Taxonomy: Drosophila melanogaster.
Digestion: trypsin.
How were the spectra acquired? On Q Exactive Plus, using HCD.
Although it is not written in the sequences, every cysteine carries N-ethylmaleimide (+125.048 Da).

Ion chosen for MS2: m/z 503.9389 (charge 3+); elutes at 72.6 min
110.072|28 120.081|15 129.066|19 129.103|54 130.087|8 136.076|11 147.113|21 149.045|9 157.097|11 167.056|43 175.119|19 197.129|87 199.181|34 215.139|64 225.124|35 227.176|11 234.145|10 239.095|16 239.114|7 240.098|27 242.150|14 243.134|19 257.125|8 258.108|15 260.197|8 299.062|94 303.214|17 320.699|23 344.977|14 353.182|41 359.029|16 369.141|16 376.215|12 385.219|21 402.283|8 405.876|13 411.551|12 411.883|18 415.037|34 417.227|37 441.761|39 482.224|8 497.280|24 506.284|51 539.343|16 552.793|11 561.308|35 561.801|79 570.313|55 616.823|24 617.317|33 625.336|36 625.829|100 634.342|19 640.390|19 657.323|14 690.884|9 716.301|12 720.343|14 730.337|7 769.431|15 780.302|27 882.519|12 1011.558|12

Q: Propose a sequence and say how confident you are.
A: ELQQELETHVRK
Confidence: 99%

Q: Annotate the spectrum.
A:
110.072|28[imm. H] 120.081|15[unknown] 129.066|19[unknown] 129.103|54[y(1)-H2O] 130.087|8[y(1)-NH3] 136.076|11[unknown] 147.113|21[y(1)] 149.045|9[unknown] 157.097|11[unknown] 167.056|43[unknown] 175.119|19[unknown] 197.129|87[unknown] 199.181|34[unknown] 215.139|64[a(2)] 225.124|35[b(2)-H2O] 227.176|11[unknown] 234.145|10[unknown] 239.095|16[unknown] 239.114|7[int(TH)] 240.098|27[int(QE-H2O)] 242.150|14[int(LQ)] 243.134|19[b(2)] 257.125|8[int(QQ)] 258.108|15[int(QE)] 260.197|8[unknown] 299.062|94[unknown] 303.214|17[y(2)] 320.699|23[y(5)²⁺] 344.977|14[unknown] 353.182|41[b(3)-H2O] 359.029|16[unknown] 369.141|16[unknown] 376.215|12[y(6)-H2O²⁺] 385.219|21[y(6)²⁺] 402.283|8[y(3)] 405.876|13[unknown] 411.551|12[unknown] 411.883|18[unknown] 415.037|34[unknown] 417.227|37[unknown] 441.761|39[y(7)²⁺] 482.224|8[b(4)-NH3] 497.280|24[y(8)-H2O²⁺] 506.284|51[y(8)²⁺] 539.343|16[y(4)] 552.793|11[unknown] 561.308|35[y(9)-H2O²⁺] 561.801|79[y(9)-NH3²⁺] 570.313|55[y(9)²⁺] 616.823|24[unknown] 617.317|33[unknown] 625.336|36[y(10)-H2O²⁺] 625.829|100[y(10)-NH3²⁺] 634.342|19[y(10)²⁺] 640.390|19[y(5)] 657.323|14[unknown] 690.884|9[y(11)²⁺] 716.301|12[unknown] 720.343|14[unknown] 730.337|7[unknown] 769.431|15[y(6)] 780.302|27[unknown] 882.519|12[y(7)] 1011.558|12[y(8)]

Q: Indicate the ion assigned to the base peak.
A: Ion y(10)-NH3²⁺ is the peak at m/z 625.829: the last 10 residues (QQELETHVRK), charge 2+ after loss of ammonia.

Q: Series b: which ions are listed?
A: b2.

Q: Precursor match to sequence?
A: The error is +0.1 ppm relative to the theoretical m/z of 503.9388.